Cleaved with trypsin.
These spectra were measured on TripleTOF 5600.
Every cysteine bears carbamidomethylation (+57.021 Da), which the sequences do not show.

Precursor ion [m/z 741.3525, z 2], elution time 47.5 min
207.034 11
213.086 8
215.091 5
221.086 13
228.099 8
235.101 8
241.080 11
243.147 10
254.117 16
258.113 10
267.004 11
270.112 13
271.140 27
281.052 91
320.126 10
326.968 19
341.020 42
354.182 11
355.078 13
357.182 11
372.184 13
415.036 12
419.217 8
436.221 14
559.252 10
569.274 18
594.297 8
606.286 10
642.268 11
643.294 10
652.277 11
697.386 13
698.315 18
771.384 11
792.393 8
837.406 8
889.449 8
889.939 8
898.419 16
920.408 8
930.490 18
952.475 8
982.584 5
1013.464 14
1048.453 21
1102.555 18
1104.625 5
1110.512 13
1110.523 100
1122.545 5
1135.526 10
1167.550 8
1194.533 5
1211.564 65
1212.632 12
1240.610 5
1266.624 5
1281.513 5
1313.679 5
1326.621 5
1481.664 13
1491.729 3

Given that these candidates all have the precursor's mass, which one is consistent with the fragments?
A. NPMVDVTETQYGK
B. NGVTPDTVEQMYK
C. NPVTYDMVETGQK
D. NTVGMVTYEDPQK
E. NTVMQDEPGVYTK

B fits best.

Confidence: 99%
Fragment assignments: 243.147 a(3) | 254.117 b(3)-NH3 | 271.140 b(3) | 354.182 b(4)-H2O | 372.184 b(4) | 569.274 y(4) | 606.286 y(10)^2 | 698.315 y(5) | 898.419 y(7) | 1013.464 y(8) | 1110.512 y(9) | 1194.533 y(10)-NH3 | 1211.564 y(10)